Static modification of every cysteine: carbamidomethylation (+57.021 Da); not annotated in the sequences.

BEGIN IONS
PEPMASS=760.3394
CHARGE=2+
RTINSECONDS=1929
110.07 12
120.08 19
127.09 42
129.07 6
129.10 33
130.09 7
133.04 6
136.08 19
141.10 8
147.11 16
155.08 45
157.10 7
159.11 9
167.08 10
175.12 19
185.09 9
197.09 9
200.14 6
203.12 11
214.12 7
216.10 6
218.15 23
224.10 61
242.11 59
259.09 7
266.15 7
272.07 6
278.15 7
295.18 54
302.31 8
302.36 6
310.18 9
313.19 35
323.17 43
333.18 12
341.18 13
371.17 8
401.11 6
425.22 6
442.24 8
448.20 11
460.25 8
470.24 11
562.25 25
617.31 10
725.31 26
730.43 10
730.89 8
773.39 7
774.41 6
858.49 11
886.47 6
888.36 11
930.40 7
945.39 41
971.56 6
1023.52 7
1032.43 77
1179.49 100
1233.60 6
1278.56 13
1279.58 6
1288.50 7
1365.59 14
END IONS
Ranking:
#1 GPSVFSGYYNDDAK - 0.99
Calculated monoisotopic mass: 1518.6627 Da | Backbone bonds with an ion: 11 of 13 | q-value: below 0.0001 | Precursor neutral mass: 1518.664 Da | Residues the ladder does not order: G1-P2, G7-Y8
Peaks accounted for:
ion	m/z
y_1 +K	147.11
y_2 +A	218.15
y_3 +D	333.18
y_4 +D	448.20
y_5 +N	562.25
y_6 +Y	725.31
y_8 +GY	945.39
y_9 +S	1032.43
y_10 +F	1179.49
y_11 +V	1278.56
y_12 +S	1365.59
b_2 +GP	155.08
b_3 +S	242.11
b_4 +V	341.18
y_1-H2O	129.10
y_1-NH3	130.09
y_2-H2O	200.14
b_3-H2O	224.10
b_4-H2O	323.17
b_5-H2O	470.24
a_2	127.09
a_3	214.12
a_4	313.19
int. PS-CO	157.10
int. PS-H2O	167.08
int. PS	185.09
immonium F	120.08
immonium Y	136.08

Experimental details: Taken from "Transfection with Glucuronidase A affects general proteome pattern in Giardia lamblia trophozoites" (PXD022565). Species: Giardia duodenalis assemblage B. Conditions of this sample: strain: WBC6; material: trophozoites; genotype: wild type (untransfected); medium: modified TYI-S-33. Digestion protease: trypsin. The fragmentation method was HCD, and the measurements were made on Q Exactive HF.